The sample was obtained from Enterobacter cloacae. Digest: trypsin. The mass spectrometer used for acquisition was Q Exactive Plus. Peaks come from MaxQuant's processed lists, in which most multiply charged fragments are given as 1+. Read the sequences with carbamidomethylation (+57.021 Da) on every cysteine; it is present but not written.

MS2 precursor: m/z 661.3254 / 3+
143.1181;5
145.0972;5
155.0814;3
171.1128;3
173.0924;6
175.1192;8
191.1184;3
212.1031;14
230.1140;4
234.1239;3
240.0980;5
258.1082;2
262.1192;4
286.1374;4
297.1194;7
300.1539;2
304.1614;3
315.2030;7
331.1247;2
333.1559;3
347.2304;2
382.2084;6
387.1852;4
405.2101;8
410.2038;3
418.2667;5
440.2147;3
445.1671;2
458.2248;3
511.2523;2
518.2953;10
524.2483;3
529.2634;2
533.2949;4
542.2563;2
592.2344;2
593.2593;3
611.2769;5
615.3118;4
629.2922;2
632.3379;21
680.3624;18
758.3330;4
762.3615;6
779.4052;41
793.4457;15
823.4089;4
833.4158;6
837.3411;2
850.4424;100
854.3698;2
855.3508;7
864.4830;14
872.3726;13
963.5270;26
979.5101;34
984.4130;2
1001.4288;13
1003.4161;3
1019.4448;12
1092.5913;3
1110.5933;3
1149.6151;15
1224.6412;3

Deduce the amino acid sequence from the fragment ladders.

The precursor ion (m/z 661.3254, charge 3+) has a neutral mass of 1980.954 Da.

We read the y series from the C-terminus, starting from water plus a proton (19.018):
y1 175.1192: +156.1014 = R
y2 304.1614: +129.0422 = E
y3 405.2101: +101.0487 = T
y4 518.2953: +113.0852 = L/I
y5 632.3379: +114.0426 = N
y6 779.4052: +147.0673 = F
y7 850.4424: +71.0372 = A
y8 963.5270: +113.0846 = L/I
y9 1110.5933: +147.0663 = F
y10 1224.6412: +114.0479 = N
The whole peptide (MH+) lies 757.32 above the last y ion, matching a gap, not read here

From the N-terminus, the b series, with one proton (1.007) as its origin:
b2 258.1082: +257.1009 = a gap consistent with A + W, or C(+57.02) + P, or E + Q
b 542.2563: +284.1481 = a gap consistent with Q + R
b 629.2922: +87.0359 = S
b 758.3330: +129.0408 = E
b 872.3726: +114.0396 = N
b 1019.4448: +147.0722 = F

Together the steps give {257.1009}{284.1481}SENFLAFNLTER, with each open stretch written as its mass. L stands for leucine or isoleucine, which have the same mass.

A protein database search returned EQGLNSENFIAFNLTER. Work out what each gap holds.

257.1009 Da is EQ, whose residues add up to 257.101.
284.1481 Da is GLN, whose residues add up to 284.148.
Its calculated mass is 1980.954 Da, and the precursor gives 1980.954.

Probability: 99%
Fragment annotation:
y(1): 175.1192
y(2): 304.1614
y(3): 405.2101
y(4): 518.2953
y(5): 632.3379
y(6): 779.4052
y(7): 850.4424
y(8): 963.5270
y(9): 1110.5933
y(10): 1224.6412
b(2): 258.1082
b(5): 542.2563
b(6): 629.2922
b(7): 758.3330
b(8): 872.3726
b(9): 1019.4448
y(5)-NH3: 615.3118
y(7)-NH3: 833.4158
y(9)-H2O: 1092.5913
b(2)-H2O: 240.0980
b(3)-H2O: 297.1194
b(4)-H2O: 410.2038
b(5)-H2O: 524.2483
b(6)-H2O: 611.2769
b(8)-H2O: 854.3698
b(8)-NH3: 855.3508
b(9)-H2O: 1001.4288
a(2): 230.1140
internal GL-CO: 143.1181
internal GL: 171.1128
internal NF-CO: 234.1239
internal NF: 262.1192
internal NSE: 331.1247
internal AFN: 333.1559
internal NSEN: 445.1671
internal NLTE: 458.2248